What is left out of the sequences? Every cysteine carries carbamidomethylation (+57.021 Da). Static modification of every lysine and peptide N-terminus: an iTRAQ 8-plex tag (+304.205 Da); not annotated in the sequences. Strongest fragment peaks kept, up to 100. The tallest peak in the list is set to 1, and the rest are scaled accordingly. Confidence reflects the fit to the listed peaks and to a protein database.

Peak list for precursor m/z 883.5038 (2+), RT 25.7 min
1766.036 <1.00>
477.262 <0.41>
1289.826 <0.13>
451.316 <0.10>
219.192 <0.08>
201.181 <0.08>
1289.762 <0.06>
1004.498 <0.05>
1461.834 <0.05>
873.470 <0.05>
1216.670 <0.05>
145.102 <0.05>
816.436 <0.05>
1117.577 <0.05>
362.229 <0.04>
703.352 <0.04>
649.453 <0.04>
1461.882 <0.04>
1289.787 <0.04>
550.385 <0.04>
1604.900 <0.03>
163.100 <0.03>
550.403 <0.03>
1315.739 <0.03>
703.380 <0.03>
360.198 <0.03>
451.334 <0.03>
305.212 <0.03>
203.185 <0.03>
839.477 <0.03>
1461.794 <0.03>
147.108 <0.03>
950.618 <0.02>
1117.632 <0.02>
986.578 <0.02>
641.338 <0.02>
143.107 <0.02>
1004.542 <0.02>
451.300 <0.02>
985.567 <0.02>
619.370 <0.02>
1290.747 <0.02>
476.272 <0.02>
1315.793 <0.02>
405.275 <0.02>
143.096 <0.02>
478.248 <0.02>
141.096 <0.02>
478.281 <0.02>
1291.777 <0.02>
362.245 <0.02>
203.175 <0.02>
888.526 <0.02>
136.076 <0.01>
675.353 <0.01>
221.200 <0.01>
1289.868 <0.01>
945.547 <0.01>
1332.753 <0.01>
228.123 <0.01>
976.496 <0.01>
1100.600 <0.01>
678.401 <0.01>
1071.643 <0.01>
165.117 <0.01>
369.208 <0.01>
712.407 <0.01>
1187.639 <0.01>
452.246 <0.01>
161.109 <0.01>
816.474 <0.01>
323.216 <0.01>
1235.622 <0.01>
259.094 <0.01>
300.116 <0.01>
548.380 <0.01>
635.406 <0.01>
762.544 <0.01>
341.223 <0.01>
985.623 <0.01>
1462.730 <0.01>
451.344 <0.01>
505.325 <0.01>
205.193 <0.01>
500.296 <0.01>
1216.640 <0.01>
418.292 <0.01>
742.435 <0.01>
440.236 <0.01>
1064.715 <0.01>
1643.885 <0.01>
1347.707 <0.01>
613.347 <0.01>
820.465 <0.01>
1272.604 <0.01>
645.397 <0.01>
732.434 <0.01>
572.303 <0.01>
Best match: GDPEIGMLVVK (confident)
Elemental formula: C65[13C]14H136N18[15N]2O22S
Intensity explained: 55%
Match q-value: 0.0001
Precursor neutral mass: 1764.993 Da
Ion assignments: {"p": 1766.036, "b2": 477.262, "y1": 451.316, "b7": 1004.498, "b6": 873.470, "b9": 1216.670, "b5": 816.436, "b8": 1117.577, "b1": 362.229, "b4": 703.352, "y3": 649.453, "y9": 1289.787, "y2": 550.385, "b10": 1315.739, "intact tag": 305.212, "y6": 950.618, "y4": 762.544, "y9(2+)": 645.397}

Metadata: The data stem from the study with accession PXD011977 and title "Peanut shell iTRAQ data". Sample source (organism): Arachis hypogaea. Conditions of this sample: run type: fraction series; material: shell; extract: high-pH reversed-phase peptide fraction; itraq channels: mixed treatment conditions. The peptides result from digestion with trypsin. For these measurements the instrument was TripleTOF 5600.